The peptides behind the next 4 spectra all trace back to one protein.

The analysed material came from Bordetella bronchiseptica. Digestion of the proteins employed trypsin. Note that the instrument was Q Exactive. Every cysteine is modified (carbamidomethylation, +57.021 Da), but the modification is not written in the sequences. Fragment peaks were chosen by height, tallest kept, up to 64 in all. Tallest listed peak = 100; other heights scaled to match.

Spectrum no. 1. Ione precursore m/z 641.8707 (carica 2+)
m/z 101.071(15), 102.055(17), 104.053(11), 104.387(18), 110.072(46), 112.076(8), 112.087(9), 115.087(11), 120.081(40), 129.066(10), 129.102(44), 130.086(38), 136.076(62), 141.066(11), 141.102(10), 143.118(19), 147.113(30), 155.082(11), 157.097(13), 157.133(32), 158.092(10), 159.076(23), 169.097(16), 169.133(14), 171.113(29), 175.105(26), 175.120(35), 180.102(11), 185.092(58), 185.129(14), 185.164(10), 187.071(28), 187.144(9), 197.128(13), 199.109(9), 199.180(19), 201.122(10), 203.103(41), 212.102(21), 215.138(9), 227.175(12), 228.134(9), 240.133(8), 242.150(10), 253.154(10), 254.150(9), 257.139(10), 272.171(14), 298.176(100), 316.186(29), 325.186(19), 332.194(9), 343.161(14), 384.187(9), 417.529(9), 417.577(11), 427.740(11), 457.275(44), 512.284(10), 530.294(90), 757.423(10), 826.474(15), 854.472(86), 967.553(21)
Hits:
* TTILPNLPTGQK | very strong, 99%
Assigned peaks: 101.071 imm(Q); 129.102 y_1-H2O; 130.086 y_1-NH3; 147.113 y_1; 175.105 a_2; 185.092 b_2-H2O; 203.103 b_2; 298.176 b_3-H2O; 316.186 b_3; 325.186 internal LPN; 332.194 y_3; 384.187 internal PTGQ; 427.740 y_8 2+; 512.284 y_5-H2O; 530.294 y_5; 757.423 y_7; 854.472 y_8; 967.553 y_9

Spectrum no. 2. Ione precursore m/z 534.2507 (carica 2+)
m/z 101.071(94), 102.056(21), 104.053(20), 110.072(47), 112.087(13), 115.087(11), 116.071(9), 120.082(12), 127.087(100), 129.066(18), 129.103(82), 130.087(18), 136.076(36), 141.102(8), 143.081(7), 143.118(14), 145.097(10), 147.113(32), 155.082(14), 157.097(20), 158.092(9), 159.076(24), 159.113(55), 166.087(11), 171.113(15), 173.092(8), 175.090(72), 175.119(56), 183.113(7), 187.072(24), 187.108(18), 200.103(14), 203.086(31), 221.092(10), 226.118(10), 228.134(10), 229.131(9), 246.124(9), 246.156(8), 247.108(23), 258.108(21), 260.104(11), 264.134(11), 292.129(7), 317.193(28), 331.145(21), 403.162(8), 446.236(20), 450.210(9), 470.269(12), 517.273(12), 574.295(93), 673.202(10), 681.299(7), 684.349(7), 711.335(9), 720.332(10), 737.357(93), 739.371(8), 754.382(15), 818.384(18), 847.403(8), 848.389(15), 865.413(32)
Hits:
* AMQYGAEAAR | very strong, 99%
Assigned peaks: 101.071 imm(Q); 102.056 imm(E); 104.053 imm(M); 112.087 imm(R-NH3); 136.076 imm(Y); 158.092 y_1-NH3; 175.090 a_2; 175.119 y_1; 203.086 b_2; 229.131 y_2-NH3; 246.156 y_2; 258.108 internal GAE; 292.129 internal YGA; 317.193 y_3; 331.145 b_3; 446.236 y_4; 517.273 y_5; 574.295 y_6; 720.332 y_7-NH3; 737.357 y_7; 847.403 y_8-H2O; 848.389 y_8-NH3; 865.413 y_8

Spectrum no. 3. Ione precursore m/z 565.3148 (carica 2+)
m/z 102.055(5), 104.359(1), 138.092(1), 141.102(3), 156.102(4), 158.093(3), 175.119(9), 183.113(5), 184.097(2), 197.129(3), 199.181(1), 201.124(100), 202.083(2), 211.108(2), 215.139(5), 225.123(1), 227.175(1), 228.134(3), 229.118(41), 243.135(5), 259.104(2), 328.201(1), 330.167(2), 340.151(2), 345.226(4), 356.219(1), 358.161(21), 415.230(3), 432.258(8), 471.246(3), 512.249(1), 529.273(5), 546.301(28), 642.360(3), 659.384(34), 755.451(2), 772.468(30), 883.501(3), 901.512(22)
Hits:
* DLELLNSGIR | very strong, 99%
Assigned peaks: 102.055 imm(E); 158.093 y_1-NH3; 175.119 y_1; 199.181 internal LL-CO; 201.124 a_2; 202.083 internal NS; 211.108 b_2-H2O; 215.139 internal LE-CO; 225.123 internal LE-H2O; 227.175 internal LL; 228.134 internal LN; 229.118 b_2; 243.135 internal LE; 259.104 internal NSG; 328.201 y_3-NH3; 330.167 a_3; 340.151 b_3-H2O; 345.226 y_3; 356.219 internal LEL; 358.161 b_3; 415.230 y_4-NH3; 432.258 y_4; 471.246 b_4; 529.273 y_5-NH3; 546.301 y_5; 642.360 y_6-NH3; 659.384 y_6; 755.451 y_7-NH3; 772.468 y_7; 883.501 y_8-H2O; 901.512 y_8

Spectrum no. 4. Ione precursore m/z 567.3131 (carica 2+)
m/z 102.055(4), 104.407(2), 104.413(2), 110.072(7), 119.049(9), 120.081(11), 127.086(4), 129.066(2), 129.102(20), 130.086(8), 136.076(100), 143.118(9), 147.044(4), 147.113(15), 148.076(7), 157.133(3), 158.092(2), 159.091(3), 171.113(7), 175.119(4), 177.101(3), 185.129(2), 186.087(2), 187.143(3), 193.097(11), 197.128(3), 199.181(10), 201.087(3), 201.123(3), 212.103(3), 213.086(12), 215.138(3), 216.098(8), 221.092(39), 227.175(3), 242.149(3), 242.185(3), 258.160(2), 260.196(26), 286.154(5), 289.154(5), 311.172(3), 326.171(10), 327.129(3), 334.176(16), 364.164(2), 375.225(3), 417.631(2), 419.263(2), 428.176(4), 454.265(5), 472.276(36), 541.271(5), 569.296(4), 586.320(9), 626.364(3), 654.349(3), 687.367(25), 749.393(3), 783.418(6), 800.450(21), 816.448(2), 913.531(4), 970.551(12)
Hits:
* YGLLTNPDLK | very strong, 99%
Assigned peaks: 129.102 y_1-H2O; 130.086 y_1-NH3; 136.076 imm(Y); 143.118 internal GL-CO; 147.113 y_1; 171.113 internal GL; 187.143 internal LT-CO; 193.097 a_2; 197.128 internal LT-H2O; 199.181 internal LL-CO; 212.103 internal NP; 213.086 internal PD; 215.138 internal LT; 216.098 internal TN; 221.092 b_2; 227.175 internal LL; 242.185 y_2-H2O; 260.196 y_2; 326.171 internal PDL; 327.129 internal NPD; 334.176 b_3; 375.225 y_3; 428.176 internal TNPD; 454.265 y_4-H2O; 472.276 y_4; 569.296 y_5-NH3; 586.320 y_5; 687.367 y_6; 783.418 y_7-NH3; 800.450 y_7; 913.531 y_8; 970.551 y_9

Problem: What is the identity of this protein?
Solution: Argininosuccinate synthase (argG, Q7WKW7).

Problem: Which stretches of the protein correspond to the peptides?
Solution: TTILPNLPTGQK (2-13), AMQYGAEAAR (60-69), YGLLTNPDLK (143-152), DLELLNSGIR (206-215).

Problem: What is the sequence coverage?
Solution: They account for 42 of the protein's 445 residues (9%).